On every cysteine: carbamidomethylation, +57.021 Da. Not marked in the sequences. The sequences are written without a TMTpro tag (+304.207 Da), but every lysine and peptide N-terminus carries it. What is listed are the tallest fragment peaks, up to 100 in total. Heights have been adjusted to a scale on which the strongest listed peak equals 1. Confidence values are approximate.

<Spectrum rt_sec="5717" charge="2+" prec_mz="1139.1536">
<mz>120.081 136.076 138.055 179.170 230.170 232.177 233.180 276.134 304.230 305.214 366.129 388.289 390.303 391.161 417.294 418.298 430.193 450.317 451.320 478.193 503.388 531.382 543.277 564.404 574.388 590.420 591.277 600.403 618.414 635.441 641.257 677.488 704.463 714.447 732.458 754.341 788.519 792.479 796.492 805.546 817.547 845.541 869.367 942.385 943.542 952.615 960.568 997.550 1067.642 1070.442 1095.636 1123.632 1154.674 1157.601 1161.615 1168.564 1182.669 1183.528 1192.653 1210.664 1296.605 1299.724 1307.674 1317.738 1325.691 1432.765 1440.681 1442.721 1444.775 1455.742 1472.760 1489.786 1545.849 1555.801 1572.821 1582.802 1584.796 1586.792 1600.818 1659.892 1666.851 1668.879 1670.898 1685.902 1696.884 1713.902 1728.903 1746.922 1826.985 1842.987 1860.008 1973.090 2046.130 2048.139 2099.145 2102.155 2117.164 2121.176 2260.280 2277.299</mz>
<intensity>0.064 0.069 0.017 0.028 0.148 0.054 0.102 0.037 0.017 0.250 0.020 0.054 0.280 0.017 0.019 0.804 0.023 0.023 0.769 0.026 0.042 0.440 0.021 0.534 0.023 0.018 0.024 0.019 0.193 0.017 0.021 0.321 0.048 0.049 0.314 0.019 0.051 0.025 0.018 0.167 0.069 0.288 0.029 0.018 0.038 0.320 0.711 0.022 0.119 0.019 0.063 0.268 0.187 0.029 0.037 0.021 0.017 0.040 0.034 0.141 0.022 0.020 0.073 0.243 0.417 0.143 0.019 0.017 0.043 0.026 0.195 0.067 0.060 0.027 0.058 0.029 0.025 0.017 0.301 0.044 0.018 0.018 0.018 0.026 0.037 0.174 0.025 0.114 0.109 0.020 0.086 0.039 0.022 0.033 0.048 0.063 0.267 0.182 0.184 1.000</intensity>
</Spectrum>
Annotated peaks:
mz,ion
451.32,y1
564.40,y2
677.49,y3
805.55,y4
952.62,y5
1067.64,y6
1154.67,y7
1317.74,y8
1432.77,y9
1545.85,y10
1659.89,y11
1746.92,y12
1860.01,y13
418.30,b1
531.38,b2
618.41,b3
732.46,b4
845.54,b5
960.57,b6
1123.63,b7
1210.66,b8
1325.69,b9
1472.76,b10
1600.82,b11
1713.90,b12
1826.99,b13
788.52,y4-NH3
1299.72,y8-H2O
1728.90,y12-H2O
1842.99,y13-NH3
600.40,b3-H2O
714.45,b4-H2O
943.54,b6-NH3
1192.65,b8-H2O
1307.67,b9-H2O
1455.74,b10-NH3
1582.80,b11-H2O
1696.88,b12-NH3
390.30,a1
503.39,a2
590.42,a3
704.46,a4
817.55,a5
1095.64,a7
1182.67,a8
1572.82,a11
1685.90,a12
2277.30,p
276.13,int FQ
366.13,int DYS
391.16,int DFQ
430.19,int SNLD
478.19,int SDFQ
120.08,F immonium
136.08,Y immonium
305.21,tag ion
Hits:
1. IISNLDYSDFQIIK: 0.99
Chemical formula: C93[13C]14H171N19[15N]4O30; Matched intensity: 84%; Bonds covered: 13 of 13; Protein match: acylphosphatase (Acyp1, A0A0G2K899); Organism: Rattus norvegicus; Neutral mass: 2276.293 Da; Order not fixed by the main ion series: none

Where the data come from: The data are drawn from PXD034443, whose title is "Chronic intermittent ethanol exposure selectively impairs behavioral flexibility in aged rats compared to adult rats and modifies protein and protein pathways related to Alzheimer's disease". Sample organism: Rattus norvegicus. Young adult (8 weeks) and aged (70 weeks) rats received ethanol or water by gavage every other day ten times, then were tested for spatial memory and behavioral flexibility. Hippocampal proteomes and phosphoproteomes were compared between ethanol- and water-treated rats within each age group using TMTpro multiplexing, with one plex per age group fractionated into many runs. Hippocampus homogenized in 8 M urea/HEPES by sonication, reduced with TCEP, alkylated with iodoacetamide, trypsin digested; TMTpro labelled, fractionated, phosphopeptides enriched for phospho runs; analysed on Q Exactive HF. The sample: material: hippocampus; time: aged (70 weeks old at start); tmt mix: ethanol gavage and water gavage rats; fraction: 11. Protease used: trypsin. What were the spectra measured on? Q Exactive HF.